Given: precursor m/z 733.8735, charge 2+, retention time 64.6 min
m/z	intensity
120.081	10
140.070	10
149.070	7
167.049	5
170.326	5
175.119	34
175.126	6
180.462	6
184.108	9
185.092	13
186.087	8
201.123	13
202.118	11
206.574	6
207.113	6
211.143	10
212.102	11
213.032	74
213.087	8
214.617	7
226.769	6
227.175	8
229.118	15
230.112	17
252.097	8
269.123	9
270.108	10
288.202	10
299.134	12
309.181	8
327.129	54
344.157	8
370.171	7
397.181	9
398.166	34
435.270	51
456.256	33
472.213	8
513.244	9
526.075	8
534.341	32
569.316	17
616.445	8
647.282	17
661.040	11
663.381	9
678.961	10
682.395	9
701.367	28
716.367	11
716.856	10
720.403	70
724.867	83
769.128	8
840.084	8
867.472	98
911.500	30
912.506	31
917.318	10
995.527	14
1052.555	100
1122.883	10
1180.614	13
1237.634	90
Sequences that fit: {"QTGGAGQFGEVFLR": 0.99}
Modifications: none
Elemental formula: C65H99N19O20
Monoisotopic mass: 1465.7314 Da
Precursor error: +0.7 ppm
Explained intensity: 63%
Organism: Candidatus Thiodictyon
Observed mass: 1465.732 Da
Residues whose order the peaks leave open: Q1-T2
Fragment assignments: F immonium at 120.081, y1 at 175.119, internal GQ at 186.087, internal EV-CO at 201.123, a2 at 202.118, b2-H2O at 212.102, b2-NH3 at 213.087, internal EV at 229.118, b2 at 230.112, b3-H2O at 269.123, b3-NH3 at 270.108, y2 at 288.202, b4-NH3 at 327.129, b4 at 344.157, b5-H2O at 397.181, b5-NH3 at 398.166, y3 at 435.270, b6 at 472.213, y4 at 534.341, y5 at 663.381, y6 at 720.403, prec-H2O^2+ at 724.867, y7 at 867.472, y8 at 995.527, y9 at 1052.555, y11 at 1180.614, y12 at 1237.634

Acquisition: The biological material was derived from Candidatus Thiodictyon syntrophicum str. Cad16. Experimental condition: strain: Cad16T; genome: GCA_002813775.1; material: cells from in situ dialysis bag culture; medium: autotrophic Pfennig's medium II; setting: Lake Cadagno chemocline, in situ. The proteins were cleaved with trypsin. The mass spectrometer used was Q Exactive, with HCD as the fragmentation method.